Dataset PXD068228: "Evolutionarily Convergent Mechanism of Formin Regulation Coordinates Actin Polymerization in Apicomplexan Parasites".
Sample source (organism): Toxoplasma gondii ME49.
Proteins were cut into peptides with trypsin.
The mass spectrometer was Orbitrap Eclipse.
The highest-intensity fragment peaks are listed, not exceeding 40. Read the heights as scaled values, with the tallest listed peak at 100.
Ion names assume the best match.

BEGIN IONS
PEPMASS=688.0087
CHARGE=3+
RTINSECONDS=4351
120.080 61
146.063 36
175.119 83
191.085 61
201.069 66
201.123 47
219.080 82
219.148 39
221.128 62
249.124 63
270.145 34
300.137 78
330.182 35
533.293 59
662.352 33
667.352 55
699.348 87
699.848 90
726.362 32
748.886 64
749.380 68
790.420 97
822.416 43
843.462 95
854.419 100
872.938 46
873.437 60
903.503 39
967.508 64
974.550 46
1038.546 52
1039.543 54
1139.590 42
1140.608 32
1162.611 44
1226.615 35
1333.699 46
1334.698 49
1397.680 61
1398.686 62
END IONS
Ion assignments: 175.12 y1; 726.36 y5; 854.42 y6; 967.51 y7; 1038.55 y8; 1139.59 y9; 1226.62 y10; 1397.68 y12; 699.35 y12^2; 748.89 y13^2; 822.42 y14^2; 872.94 y15^2; 219.08 b2; 790.42 y6-CH4SO; 903.50 y7-CH4SO; 974.55 y8-CH4SO; 667.35 y12-CH4SO^2; 201.07 b2-H2O; 300.14 b3-H2O; 191.09 a2; 201.12 int(VT); 221.13 int(TF-CO); 249.12 int(TF); 120.08 imm F; 699.85 y12^2+i; 873.44 y15^2+i; 1039.54 y8+i; 1398.69 y12+i
Candidate: MSVTFVGNSTAIQEM[Oxidation]FKR
Assignment confidence: 0.99
Other contenders: none in contention
Mods: oxidation on M15 | Molecular formula: C89H144N24O28S2 | Bond coverage: 12 of 17 | Protein's organism: Toxoplasma gondii | Order not shown by the fragments: M1-S2, G7-N8, E14-K17